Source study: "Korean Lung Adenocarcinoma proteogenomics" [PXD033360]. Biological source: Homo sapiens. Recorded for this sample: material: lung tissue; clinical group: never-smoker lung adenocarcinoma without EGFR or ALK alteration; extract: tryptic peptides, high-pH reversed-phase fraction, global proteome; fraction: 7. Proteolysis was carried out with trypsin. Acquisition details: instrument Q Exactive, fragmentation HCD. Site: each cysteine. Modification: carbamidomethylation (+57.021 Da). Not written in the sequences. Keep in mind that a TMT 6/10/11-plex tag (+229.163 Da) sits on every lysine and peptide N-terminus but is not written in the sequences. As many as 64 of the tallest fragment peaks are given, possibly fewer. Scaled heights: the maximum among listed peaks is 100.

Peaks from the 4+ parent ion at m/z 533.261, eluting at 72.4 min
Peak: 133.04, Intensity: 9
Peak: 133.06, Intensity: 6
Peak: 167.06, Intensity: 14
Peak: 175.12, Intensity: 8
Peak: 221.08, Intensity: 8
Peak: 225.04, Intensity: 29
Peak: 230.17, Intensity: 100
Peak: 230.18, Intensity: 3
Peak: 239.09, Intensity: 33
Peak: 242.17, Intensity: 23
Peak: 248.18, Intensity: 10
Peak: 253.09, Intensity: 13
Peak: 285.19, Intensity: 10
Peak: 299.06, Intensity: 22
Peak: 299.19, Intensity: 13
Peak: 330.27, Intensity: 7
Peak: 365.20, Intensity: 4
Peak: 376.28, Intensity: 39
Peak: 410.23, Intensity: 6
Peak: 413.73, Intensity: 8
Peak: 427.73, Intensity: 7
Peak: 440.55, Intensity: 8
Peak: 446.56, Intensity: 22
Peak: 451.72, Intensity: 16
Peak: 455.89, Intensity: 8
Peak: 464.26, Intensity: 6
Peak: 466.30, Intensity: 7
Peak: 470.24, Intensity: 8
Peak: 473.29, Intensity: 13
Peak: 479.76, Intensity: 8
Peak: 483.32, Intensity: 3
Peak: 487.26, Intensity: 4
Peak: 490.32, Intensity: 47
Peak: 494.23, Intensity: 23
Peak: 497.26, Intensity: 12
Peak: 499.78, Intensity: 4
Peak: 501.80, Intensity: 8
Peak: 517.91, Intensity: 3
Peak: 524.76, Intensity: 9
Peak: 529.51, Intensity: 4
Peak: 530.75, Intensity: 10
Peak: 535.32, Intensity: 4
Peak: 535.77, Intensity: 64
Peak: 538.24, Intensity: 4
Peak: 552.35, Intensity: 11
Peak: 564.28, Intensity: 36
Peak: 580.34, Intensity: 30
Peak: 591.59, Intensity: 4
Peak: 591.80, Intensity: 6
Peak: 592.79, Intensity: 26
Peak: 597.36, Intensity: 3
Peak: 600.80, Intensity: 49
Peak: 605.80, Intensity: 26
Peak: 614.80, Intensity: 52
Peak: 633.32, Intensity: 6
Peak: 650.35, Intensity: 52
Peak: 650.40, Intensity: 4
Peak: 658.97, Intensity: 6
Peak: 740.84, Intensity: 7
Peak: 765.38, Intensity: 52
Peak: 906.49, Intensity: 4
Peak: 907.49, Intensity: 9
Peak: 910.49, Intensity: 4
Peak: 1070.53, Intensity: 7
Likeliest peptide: PRNPCTDGTHDCNK [0.99]
Bond coverage: 10 of 13
Taxon: Homo sapiens
Measured neutral mass: 2129.015 Da
Order taken from the database: P1-R2, P4-C5, T6-D7
Explained peaks: y1 (376.28), y2 (490.32), y3 (650.35), y4 (765.38), y5++ (451.72), y7++ (530.75), b2 (483.32), b2++ (242.17), b3 (597.36), b3++ (299.19), b5++ (427.73), b7 (1070.53), b7++ (535.77), b8++ (564.28), b9++ (614.80), b10+++ (455.89), b11++ (740.84), b11+++ (494.23), y2-NH3 (473.29), y3-NH3 (633.32), b2-NH3 (466.30), b3-NH3 (580.34), b9-H2O++ (605.80), internal HD (253.09), immonium C(cam) (133.04), intact tag (230.17)